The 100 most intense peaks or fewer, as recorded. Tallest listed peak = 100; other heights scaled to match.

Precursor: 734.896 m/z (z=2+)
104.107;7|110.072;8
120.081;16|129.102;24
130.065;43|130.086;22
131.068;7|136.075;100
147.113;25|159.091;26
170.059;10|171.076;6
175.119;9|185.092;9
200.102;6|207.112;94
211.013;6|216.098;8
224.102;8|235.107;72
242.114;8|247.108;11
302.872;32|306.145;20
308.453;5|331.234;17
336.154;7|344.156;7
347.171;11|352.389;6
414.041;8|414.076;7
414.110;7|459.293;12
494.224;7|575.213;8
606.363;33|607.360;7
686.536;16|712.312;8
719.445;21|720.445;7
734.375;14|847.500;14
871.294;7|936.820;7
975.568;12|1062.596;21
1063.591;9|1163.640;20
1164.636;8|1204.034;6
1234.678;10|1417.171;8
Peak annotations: 147.113 y1, 331.234 y3, 459.293 y4, 606.363 y5, 719.445 y6, 847.500 y7, 975.568 y8, 1062.596 y9, 1163.640 y10, 1234.678 y11, 235.107 b2, 306.145 b3, 494.224 b5, 129.102 y1-H2O, 130.086 y1-NH3, 207.112 a2, 200.102 internal QA, 216.098 internal SQ, 336.154 internal YAT, 344.156 internal SQQ, 347.171 internal FQA, 120.081 Imm-F, 136.075 Imm-Y, 607.360 y5 isotope, 720.445 y6 isotope, 1063.591 y9 isotope, 1164.636 y10 isotope
Candidate: AYATSQQIFQAIK
How sure: very high, 99%
Competing matches: none
PTMs: none
Elemental formula: C67H105N17O20
Monoisotopic mass: 1467.7722 Da
Bond coverage: 10 of 12
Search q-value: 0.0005
Observed mass: 1467.777 Da
Order not shown by the fragments: A1-Y2, A11-I12

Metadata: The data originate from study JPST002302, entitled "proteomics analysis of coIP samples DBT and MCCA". The specimen is from Mus musculus. Digestion: trypsin. The mass spectrometer used was Q Exactive, with HCD as the fragmentation method.